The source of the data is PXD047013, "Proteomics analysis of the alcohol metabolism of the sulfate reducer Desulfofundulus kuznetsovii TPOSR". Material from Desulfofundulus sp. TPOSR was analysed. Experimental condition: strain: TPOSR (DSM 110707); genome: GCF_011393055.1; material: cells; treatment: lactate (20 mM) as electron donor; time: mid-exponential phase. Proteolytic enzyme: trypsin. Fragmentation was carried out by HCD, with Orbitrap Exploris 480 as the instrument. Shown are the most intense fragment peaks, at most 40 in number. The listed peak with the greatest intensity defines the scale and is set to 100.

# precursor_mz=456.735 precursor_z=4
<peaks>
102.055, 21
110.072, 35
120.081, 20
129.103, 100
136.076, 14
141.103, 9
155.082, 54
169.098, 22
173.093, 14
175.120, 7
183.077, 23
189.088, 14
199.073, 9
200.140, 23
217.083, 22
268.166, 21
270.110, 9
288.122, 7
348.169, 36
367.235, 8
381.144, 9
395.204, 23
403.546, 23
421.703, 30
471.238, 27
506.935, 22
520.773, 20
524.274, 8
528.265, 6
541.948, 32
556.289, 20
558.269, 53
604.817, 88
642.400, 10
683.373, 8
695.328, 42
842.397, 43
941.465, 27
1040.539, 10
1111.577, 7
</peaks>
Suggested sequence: EASEAKPAVVFHYGYR (99%)
Theoretical neutral mass: 1822.9002 Da; Cleavages seen: 11 of 15; Measured neutral mass: 1822.911 Da; Residues the ladder does not order: E1-A2, E4-K6, G14-Y15
Peak assignments:
mz,ion
102.055,a1
110.072,immonium H
120.081,immonium F
136.076,immonium Y
141.103,int. PA-CO
169.098,int. PA
173.093,a2
175.120,y1
183.077,b2-H2O
189.088,int. SE-CO
199.073,int. SE-H2O
200.140,int. AK
217.083,int. SE
268.166,int. PAV
270.110,b3-H2O
288.122,b3
348.169,y5++
367.235,int. PAVV
395.204,y3
403.546,y10+++
421.703,y6++
471.238,y7++
520.773,y8++
541.948,y14+++
556.289,y9++
558.269,y4
604.817,y10++
695.328,y5
842.397,y6
941.465,y7
1040.539,y8
1111.577,y9